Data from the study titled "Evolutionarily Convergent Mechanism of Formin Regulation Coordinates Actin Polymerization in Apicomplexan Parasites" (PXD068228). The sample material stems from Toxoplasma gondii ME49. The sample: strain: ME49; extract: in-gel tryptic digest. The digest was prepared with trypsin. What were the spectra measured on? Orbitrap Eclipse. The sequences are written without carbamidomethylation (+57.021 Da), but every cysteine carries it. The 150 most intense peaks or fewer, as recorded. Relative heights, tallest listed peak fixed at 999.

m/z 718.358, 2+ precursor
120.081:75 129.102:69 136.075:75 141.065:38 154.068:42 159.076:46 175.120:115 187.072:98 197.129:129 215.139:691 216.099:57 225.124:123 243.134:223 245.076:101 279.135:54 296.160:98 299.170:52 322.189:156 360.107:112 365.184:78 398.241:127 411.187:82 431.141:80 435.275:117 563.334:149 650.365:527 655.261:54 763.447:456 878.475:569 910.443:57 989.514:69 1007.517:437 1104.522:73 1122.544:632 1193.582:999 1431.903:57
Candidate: ELADEDLSQLFR
Conf.: 0.99
Mods: none; Molecular formula: C62H98N16O23; Intensity explained: 88%; Backbone bonds with an ion: 10 of 11; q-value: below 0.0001; Source protein: Prenylcysteine oxidase (TGME49_236010, S8ETF6); Position in protein: 516-527; Measured neutral mass: 1434.701 Da; Order not shown by the fragments: E1-L2
Fragment matches:
- imm(F), 120.081
- internal AD-CO, 159.076
- y1, 175.120
- internal AD, 187.072
- a2, 215.139
- internal SQ, 216.099
- b2-H2O, 225.124
- b2, 243.134
- internal DE, 245.076
- b3-H2O, 296.160
- y2, 322.189
- internal DED, 360.107
- b4-H2O, 411.187
- internal ADED, 431.141
- y3, 435.275
- y4, 563.334
- y5, 650.365
- b6-H2O, 655.261
- y6, 763.447
- y7, 878.475
- y8-H2O, 989.514
- y8, 1007.517
- y9, 1122.544
- y10, 1193.582